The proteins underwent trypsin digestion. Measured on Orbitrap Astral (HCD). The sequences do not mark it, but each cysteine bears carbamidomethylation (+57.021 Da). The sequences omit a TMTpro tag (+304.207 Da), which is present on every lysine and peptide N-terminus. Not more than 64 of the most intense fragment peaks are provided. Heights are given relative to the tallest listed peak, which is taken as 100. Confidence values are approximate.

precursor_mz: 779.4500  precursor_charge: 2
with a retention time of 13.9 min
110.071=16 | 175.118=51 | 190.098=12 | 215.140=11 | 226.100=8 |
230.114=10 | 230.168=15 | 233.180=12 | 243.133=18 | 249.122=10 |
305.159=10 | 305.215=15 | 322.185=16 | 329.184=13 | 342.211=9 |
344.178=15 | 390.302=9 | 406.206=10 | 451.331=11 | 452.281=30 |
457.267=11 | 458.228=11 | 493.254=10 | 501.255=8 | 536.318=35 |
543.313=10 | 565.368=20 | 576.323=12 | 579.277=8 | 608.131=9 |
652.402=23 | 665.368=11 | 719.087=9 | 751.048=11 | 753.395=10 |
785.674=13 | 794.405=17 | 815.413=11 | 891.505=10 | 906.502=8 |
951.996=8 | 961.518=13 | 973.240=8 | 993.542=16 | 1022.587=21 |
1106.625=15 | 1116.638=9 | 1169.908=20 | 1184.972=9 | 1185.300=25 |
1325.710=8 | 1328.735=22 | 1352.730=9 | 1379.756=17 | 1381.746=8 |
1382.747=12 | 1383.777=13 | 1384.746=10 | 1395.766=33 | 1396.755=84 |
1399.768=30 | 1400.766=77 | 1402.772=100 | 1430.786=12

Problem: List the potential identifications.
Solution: FLSQLEITFR
Chance of being right: 0.99
Other contenders: none

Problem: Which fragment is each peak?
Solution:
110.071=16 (unassigned) | 175.118=51 (y1) | 190.098=12 (unassigned) | 215.140=11 (unassigned) | 226.100=8 (unassigned) |
230.114=10 (unassigned) | 230.168=15 (unassigned) | 233.180=12 (unassigned) | 243.133=18 (unassigned) | 249.122=10 (unassigned) |
305.159=10 (y2-NH3) | 305.215=15 (whole tag) | 322.185=16 (y2) | 329.184=13 (int LSQ) | 342.211=9 (unassigned) |
344.178=15 (unassigned) | 390.302=9 (unassigned) | 406.206=10 (y3-NH3) | 451.331=11 (unassigned) | 452.281=30 (b1) |
457.267=11 (int LEIT) | 458.228=11 (unassigned) | 493.254=10 (unassigned) | 501.255=8 (unassigned) | 536.318=35 (y4) |
543.313=10 (unassigned) | 565.368=20 (b2) | 576.323=12 (unassigned) | 579.277=8 (unassigned) | 608.131=9 (unassigned) |
652.402=23 (b3) | 665.368=11 (y5) | 719.087=9 (unassigned) | 751.048=11 (unassigned) | 753.395=10 (unassigned) |
785.674=13 (unassigned) | 794.405=17 (unassigned) | 815.413=11 (unassigned) | 891.505=10 (unassigned) | 906.502=8 (y7) |
951.996=8 (unassigned) | 961.518=13 (unassigned) | 973.240=8 (unassigned) | 993.542=16 (y8) | 1022.587=21 (b6) |
1106.625=15 (y9) | 1116.638=9 (unassigned) | 1169.908=20 (unassigned) | 1184.972=9 (unassigned) | 1185.300=25 (unassigned) |
1325.710=8 (unassigned) | 1328.735=22 (unassigned) | 1352.730=9 (unassigned) | 1379.756=17 (unassigned) | 1381.746=8 (unassigned) |
1382.747=12 (unassigned) | 1383.777=13 (b9) | 1384.746=10 (unassigned) | 1395.766=33 (unassigned) | 1396.755=84 (unassigned) |
1399.768=30 (unassigned) | 1400.766=77 (unassigned) | 1402.772=100 (unassigned) | 1430.786=12 (unassigned)

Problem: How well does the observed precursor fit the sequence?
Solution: A theoretical m/z of 779.4516 puts the error at -2.1 ppm.

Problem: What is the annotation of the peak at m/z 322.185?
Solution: The peak at m/z 322.185 belongs to y2, i.e. the last 2 residues (FR), charge 1+.

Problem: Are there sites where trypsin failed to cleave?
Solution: None were missed.